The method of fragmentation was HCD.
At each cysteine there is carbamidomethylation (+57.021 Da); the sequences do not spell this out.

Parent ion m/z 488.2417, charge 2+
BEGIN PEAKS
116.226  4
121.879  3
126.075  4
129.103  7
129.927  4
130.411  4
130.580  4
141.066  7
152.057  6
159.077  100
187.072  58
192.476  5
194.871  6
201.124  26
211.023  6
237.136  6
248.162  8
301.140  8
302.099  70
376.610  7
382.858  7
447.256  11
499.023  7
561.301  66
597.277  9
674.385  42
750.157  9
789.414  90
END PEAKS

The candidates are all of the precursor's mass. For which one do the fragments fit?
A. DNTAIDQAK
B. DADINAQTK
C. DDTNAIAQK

DADINAQTK, choice B.

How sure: 99%
Annotation:
- 129.10: y1-H2O+
- 159.08: a2+
- 187.07: b2+
- 248.16: y2+
- 302.10: b3+
- 447.26: y4+
- 561.30: y5+
- 674.39: y6+
- 789.41: y7+